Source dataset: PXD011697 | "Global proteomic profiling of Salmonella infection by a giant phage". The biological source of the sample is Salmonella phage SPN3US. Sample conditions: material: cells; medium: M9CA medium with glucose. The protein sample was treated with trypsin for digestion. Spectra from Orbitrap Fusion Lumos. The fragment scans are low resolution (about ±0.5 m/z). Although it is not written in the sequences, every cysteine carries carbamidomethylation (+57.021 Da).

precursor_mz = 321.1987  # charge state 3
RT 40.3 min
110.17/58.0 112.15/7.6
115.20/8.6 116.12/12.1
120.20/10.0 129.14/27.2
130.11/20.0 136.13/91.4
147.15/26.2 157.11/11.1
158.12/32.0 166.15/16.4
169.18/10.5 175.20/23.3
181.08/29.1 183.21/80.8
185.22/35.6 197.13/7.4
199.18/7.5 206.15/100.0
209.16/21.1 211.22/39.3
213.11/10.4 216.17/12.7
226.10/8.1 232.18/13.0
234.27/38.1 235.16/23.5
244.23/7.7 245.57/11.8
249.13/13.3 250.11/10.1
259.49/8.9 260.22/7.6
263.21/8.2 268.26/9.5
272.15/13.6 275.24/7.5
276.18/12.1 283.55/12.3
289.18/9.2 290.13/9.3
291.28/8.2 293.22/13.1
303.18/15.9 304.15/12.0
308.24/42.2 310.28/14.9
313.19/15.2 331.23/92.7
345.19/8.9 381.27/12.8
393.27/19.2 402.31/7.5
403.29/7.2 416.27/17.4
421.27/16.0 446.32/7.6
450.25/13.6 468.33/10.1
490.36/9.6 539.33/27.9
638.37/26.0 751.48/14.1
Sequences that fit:
- IPLVAHPSK 99%
Molecular formula: C45H76N12O11
Calculated monoisotopic mass: 960.5757 Da
Precursor error: -1.4 ppm
Intensity explained: 36%
Backbone bonds with an ion: 7 of 8
Protein's organism: Salmonella phage
Precursor neutral mass: 960.574 Da
Order not fixed by the main ion series: I1-P2
Identified fragments:
ion	m/z
Imm-H	110.17
y1-H2O	129.14
y1	147.15
y3++	166.15
a2	183.21
b2	211.22
y2-H2O	216.17
y2	234.27
y3-H2O	313.19
y3	331.23
y4	468.33
y5	539.33
y6	638.37
y7	751.48